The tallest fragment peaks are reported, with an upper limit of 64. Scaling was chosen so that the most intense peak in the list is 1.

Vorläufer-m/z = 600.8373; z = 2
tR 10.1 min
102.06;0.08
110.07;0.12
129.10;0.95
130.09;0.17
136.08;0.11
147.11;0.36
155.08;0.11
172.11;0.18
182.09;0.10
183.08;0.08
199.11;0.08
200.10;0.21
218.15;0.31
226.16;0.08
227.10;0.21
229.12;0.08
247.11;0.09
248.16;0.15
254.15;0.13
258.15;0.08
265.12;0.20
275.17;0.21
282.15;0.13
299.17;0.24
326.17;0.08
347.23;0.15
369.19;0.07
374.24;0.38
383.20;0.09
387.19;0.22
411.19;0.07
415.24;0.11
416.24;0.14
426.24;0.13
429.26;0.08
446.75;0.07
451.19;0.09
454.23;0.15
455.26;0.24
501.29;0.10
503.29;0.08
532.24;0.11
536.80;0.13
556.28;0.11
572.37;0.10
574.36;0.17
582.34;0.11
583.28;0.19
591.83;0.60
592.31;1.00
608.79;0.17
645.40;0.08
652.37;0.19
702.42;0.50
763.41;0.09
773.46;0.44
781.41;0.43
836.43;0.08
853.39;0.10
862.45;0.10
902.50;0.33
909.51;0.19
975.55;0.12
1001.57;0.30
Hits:
1. QAVEAGAGAVVTK | very strong, 99%
Modifications: none; Calculated mass: 1199.6510 Da; Explained intensity: 46%; Bond coverage: 9 of 12; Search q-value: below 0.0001; Protein match: Dihydroorotate dehydrogenase B (NAD(+)), catalytic subunit (DEACI_1593, A0A8S0X4N5); Position in protein: 38-50
Interpreted peaks:
147.11 → y1
248.16 → y2
347.23 → y3
574.36 → y6
645.40 → y7
702.42 → y8
773.46 → y9
902.50 → y10
1001.57 → y11
501.29 → y11^2
200.10 → b2
299.17 → b3
556.28 → b6
129.10 → y1-H2O
130.09 → y1-NH3
182.09 → b2-H2O
183.08 → b2-NH3
282.15 → b3-NH3
411.19 → b4-NH3
836.43 → b10-H2O
172.11 → a2
591.83 → precursor-H2O^2
229.12 → internal-VE
102.06 → imm(E)

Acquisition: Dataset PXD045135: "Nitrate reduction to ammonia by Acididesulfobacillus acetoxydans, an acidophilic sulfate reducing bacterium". Sample: Acididesulfobacillus acetoxydans. Conditions of this sample: strain: DSM 29876; material: cells; medium: anoxic basal medium with glycerol and yeast extract; time: mid-exponential phase; treatment: nitrate as electron acceptor (20 mM nitrate). Proteolytic enzyme: trypsin. Note that the data were acquired on Orbitrap Exploris 480 with HCD fragmentation.